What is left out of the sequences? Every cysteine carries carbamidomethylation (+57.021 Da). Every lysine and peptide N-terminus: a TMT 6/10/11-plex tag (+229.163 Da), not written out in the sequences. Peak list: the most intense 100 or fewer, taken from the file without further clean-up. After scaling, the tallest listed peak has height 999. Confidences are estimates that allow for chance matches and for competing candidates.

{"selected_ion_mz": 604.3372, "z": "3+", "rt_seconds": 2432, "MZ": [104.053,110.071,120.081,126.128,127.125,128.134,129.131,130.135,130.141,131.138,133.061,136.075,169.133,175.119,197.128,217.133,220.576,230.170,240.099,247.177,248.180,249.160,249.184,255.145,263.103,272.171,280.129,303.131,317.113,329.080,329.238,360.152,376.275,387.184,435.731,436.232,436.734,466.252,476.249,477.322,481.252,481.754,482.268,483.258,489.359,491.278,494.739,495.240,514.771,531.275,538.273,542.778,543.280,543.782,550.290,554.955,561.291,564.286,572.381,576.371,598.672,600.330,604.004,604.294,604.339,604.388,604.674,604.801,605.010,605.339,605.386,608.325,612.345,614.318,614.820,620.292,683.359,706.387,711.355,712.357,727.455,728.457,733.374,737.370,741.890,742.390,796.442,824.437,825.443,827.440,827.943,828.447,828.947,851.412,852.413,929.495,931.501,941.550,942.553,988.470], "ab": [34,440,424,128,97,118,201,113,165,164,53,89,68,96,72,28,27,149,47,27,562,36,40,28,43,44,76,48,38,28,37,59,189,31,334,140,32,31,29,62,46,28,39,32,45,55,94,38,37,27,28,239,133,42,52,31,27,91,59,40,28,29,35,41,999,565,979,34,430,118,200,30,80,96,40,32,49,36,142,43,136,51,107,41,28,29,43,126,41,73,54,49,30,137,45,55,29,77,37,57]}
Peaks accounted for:
Imm-H	110.071
tag reporter	126.128
tag reporter	127.125
tag reporter	128.134
tag reporter	129.131
tag reporter	130.135
tag reporter	130.141
tag reporter	131.138
y1	175.119
cleaved tag	230.170
y2-NH3	255.145
y2	272.171
b1	329.238
y10^2	542.778
y10^2 iso1	543.280
y10^2 iso2	543.782
b9^2	600.330
prec^3	604.339
prec^3 iso1	604.674
prec^3 iso2	605.010
prec^3 iso3	605.339
y6	612.345
b5	727.455
b5 iso1	728.457
y14-NH3^2	733.374
y14^2	741.890
y14^2 iso1	742.390
Top candidate: VGLLDVDVHGPSVPR, carrying a sodium ion in place of a proton (+21.982 Da) at an undetermined site
Reliability: high, 90%
Lower-ranked matches: -
Protein's organism: Oceanidesulfovibrio marinus
Observed mass: 1809.990 Da

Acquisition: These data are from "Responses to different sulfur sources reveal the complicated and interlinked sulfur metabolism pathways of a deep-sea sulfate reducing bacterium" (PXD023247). The sample derives from Oceanidesulfovibrio marinus. Recorded for this sample: run type: fraction series; strain: CS1; material: cells. Enzyme: trypsin. Instrument used: Q Exactive Plus. Fragmentation used: HCD.